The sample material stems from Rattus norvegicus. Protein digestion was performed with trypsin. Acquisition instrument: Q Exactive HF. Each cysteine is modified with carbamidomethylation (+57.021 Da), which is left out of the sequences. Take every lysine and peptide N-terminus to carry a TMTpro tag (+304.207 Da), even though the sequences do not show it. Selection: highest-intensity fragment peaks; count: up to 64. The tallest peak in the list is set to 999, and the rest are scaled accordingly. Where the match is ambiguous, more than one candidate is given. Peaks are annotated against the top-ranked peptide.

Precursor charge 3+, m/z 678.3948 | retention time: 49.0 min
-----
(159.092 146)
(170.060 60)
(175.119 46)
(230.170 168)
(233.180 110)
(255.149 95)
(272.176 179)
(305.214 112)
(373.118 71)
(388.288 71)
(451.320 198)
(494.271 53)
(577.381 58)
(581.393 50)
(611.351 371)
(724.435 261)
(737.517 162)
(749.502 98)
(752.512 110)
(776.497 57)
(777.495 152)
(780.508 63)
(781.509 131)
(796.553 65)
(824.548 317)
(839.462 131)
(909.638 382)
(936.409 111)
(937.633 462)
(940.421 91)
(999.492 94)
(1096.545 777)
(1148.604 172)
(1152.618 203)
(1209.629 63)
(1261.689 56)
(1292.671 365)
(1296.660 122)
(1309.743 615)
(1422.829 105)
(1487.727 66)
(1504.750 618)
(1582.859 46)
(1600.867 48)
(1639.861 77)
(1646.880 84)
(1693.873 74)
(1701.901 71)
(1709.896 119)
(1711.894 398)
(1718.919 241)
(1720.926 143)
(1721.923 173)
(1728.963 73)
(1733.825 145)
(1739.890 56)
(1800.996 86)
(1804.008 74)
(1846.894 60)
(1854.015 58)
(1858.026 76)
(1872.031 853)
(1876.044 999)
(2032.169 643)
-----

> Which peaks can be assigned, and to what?
y1 451.32 | y2 611.35 | y3 724.44 | y4 839.46 | y5 999.49 | y6 1096.55 | y7 1209.63 | y8 1296.66 | b1 737.52 | b2 824.55 | b3 937.63 | b6 1309.74 | b7 1422.83 | b8 1582.86 | a2 796.55 | a3 909.64 | int PCD 373.12 | cleaved tag 305.21

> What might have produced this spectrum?
KSLPCDICK
Confidence in the match: almost certain

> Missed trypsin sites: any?
missed=1; after K1.